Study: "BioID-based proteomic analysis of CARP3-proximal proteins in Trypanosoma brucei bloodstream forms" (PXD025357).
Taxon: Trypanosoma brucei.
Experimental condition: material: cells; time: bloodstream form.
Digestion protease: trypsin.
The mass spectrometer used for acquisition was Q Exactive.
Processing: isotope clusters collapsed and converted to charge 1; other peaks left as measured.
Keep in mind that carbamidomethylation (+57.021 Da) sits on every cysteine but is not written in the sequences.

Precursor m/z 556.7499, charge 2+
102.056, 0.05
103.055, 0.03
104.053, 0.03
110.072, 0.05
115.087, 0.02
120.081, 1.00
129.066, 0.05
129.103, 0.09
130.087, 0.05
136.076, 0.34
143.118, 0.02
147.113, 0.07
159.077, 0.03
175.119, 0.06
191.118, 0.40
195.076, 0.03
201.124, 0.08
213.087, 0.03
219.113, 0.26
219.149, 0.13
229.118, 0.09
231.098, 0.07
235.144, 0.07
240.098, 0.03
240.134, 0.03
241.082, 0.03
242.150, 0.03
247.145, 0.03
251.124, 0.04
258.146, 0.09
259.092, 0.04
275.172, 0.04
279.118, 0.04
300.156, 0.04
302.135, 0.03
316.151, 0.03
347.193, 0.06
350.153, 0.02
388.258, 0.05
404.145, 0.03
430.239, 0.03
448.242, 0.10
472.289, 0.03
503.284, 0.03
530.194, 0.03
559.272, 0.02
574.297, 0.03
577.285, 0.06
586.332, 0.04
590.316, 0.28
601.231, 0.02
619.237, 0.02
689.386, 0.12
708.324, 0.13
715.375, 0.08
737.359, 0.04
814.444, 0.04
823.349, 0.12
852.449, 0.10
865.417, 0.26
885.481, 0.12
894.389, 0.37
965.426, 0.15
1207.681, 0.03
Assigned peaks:
147.113,y1+ +K
347.193,y3+ +AE
448.242,y4+ +T
577.285,y5+ +E
708.324,y6+ +M
823.349,y7+ +D
894.389,y8+ +A
965.426,y9+ +A
219.113,b2+ +FA
129.103,y1-H2O+
130.087,y1-NH3+
258.146,y2-H2O+
559.272,y5-H2O+
191.118,a2+
213.087,int ET-H2O
231.098,int ET
302.135,int ETA
102.056,imm E
104.053,imm M
120.081,imm F
Hits: {"FAADMETAEK": "99%"}
Error: -0.3 ppm
Backbone bonds with an ion: 8 of 9
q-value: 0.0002
Protein match: Uncharacterized protein (Tb11.01.5780, Q382B8)
Residues: 277-286
Organism: Trypanosoma brucei
Measured neutral mass: 1111.485 Da
Order not shown by the fragments: A8-E9